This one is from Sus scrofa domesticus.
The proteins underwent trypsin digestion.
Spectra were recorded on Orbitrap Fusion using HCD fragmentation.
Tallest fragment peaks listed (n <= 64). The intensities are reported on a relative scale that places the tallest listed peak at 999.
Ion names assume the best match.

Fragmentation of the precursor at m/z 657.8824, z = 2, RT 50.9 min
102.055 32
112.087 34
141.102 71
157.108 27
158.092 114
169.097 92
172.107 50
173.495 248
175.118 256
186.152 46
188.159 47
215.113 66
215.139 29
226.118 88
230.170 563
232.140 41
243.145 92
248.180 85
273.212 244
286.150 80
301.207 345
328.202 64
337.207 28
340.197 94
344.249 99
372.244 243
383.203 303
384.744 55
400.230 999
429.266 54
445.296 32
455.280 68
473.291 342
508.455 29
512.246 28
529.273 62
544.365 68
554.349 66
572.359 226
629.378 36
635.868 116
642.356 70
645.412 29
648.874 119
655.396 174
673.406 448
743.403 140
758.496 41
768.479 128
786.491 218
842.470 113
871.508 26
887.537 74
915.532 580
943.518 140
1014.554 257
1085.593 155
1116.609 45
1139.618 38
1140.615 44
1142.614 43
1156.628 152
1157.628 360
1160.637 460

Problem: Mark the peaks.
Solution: {"175.118": "y1", "232.140": "y2", "400.230": "y4", "529.273": "y5", "642.356": "y6", "743.403": "y7", "842.470": "y8", "943.518": "y9", "1014.554": "y10", "301.207": "b1", "372.244": "b2", "473.291": "b3", "572.359": "b4", "673.406": "b5", "786.491": "b6", "915.532": "b7", "157.108": "y1-H2O", "158.092": "y1-NH3", "215.113": "y2-NH3", "286.150": "y3-NH3", "383.203": "y4-NH3", "512.246": "y5-NH3", "455.280": "b3-H2O", "554.349": "b4-H2O", "655.396": "b5-H2O", "768.479": "b6-H2O", "273.212": "a1", "344.249": "a2", "445.296": "a3", "544.365": "a4", "645.412": "a5", "758.496": "a6", "887.537": "a7", "648.874": "prec-H2O++", "141.102": "PA-CO internal", "169.097": "PA internal", "215.139": "TL internal", "226.118": "PAG internal", "102.055": "imm(E)", "112.087": "imm(R-NH3)", "230.170": "intact tag"}

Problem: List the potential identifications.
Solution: [+229.1629]-AATVTLEPAGR - 0.99

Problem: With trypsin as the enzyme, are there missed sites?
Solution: No missed sites.

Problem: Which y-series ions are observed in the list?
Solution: y1, y2, y4, y5, y6, y7, y8, y9 and y10.